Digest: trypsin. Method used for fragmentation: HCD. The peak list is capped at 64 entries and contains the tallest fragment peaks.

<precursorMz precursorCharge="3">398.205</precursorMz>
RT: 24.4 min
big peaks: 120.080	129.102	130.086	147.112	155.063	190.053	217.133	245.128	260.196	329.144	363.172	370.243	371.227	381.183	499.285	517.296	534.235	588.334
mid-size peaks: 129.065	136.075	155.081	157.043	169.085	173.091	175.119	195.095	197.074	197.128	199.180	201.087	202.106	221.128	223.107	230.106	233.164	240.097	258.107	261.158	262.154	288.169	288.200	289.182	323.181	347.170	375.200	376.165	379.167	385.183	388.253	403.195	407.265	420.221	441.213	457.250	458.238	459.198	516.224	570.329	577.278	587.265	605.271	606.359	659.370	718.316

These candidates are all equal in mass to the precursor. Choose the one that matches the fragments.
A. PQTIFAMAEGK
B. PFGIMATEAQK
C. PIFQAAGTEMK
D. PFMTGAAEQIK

The peptide is PFMTGAAEQIK (D). Per candidate, the matched b and y ions number 1 for A, 2 for B, 1 for C and 10 for D.

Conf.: 99%
Peak identities: 147.11 = y1 | 260.20 = y2 | 388.25 = y3 | 517.30 = y4 | 588.33 = y5 | 659.37 = y6 | 245.13 = b2 | 376.17 = b3 | 534.24 = b5 | 605.27 = b6 | 129.10 = y1-H2O | 130.09 = y1-NH3 | 370.24 = y3-H2O | 371.23 = y3-NH3 | 499.29 = y4-H2O | 516.22 = b5-H2O | 587.27 = b6-H2O | 217.13 = a2 | 577.28 = a6 | 129.07 = internal-GA | 173.09 = internal-AE-CO | 201.09 = internal-AE | 240.10 = internal-EQ-H2O | 258.11 = internal-EQ | 329.14 = internal-AEQ | 120.08 = imm(F)